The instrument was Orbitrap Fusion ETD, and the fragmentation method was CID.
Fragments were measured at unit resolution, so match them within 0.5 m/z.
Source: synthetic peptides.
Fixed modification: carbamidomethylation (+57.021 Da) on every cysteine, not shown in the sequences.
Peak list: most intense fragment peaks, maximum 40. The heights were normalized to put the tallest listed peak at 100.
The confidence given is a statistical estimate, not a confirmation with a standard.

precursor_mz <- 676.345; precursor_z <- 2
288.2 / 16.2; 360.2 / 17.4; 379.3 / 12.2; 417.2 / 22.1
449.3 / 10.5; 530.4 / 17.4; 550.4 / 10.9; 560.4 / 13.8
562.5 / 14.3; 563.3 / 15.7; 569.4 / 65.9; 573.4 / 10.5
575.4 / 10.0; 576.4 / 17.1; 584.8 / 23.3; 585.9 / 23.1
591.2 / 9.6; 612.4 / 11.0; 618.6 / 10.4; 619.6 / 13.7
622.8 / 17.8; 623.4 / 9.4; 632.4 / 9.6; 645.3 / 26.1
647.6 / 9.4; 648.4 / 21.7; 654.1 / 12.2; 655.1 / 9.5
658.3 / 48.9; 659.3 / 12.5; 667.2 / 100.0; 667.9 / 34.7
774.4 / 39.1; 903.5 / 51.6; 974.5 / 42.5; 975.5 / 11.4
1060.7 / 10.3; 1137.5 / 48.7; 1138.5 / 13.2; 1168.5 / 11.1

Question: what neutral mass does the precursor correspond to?
Applying (m/z − 1.00728) × 2 yields 1350.675 Da.

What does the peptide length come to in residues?
11 amino acid residues.

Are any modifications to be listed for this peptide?
No, nothing to report.

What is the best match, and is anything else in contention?
LTYAEEDLELR
Reliability: almost certain

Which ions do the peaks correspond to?
288.2 -> y2 | 417.2 -> y3 | 530.4 -> y4 | 645.3 -> y5 | 774.4 -> y6 | 903.5 -> y7 | 974.5 -> y8 | 1137.5 -> y9 | 569.4 -> y9^2 | 449.3 -> b4 | 360.2 -> b3-H2O | 560.4 -> y9-H2O^2 or b5-H2O | 667.2 -> precursor-H2O^2 | 975.5 -> y8 13C | 1138.5 -> y9 13C

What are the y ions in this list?
y2, y3, y4, y5, y6, y7, y8 and y9.